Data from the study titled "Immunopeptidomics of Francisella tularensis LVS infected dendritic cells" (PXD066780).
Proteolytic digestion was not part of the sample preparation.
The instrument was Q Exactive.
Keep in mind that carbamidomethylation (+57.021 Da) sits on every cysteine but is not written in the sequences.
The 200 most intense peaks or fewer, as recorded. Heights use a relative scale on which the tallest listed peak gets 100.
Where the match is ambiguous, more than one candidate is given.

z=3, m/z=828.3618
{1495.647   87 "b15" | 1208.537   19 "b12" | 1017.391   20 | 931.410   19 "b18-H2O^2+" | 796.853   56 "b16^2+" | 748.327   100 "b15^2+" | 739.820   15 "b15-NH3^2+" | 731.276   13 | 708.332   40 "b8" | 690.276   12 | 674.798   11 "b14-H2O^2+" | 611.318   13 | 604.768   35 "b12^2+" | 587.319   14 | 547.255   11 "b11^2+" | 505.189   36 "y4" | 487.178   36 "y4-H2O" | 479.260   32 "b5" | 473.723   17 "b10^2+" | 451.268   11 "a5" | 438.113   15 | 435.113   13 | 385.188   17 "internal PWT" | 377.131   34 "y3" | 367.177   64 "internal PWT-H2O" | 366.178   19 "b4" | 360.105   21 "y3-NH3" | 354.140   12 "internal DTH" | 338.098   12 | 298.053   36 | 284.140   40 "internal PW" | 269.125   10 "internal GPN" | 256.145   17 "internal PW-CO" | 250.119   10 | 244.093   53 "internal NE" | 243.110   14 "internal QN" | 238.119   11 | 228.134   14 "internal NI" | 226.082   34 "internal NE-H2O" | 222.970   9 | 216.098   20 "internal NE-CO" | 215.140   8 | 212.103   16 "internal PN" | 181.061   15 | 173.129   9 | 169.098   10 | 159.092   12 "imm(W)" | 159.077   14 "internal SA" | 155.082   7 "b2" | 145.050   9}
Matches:
1. PGPNIGGDTHFDSAEPWTVQNED (prob. 0.99)
Theoretical neutral mass: 2482.0673 Da
Bonds covered: 11 of 22
From protein: Matrix metalloproteinase-14 (Mmp14, P53690)
Location: 205-227
Species: Mus musculus
Precursor neutral mass: 2482.064 Da
Residues the ladder does not order: P1-G2, P3-N4, G6-D8, T9-H10, S13-E15, W17-V19, N21-D23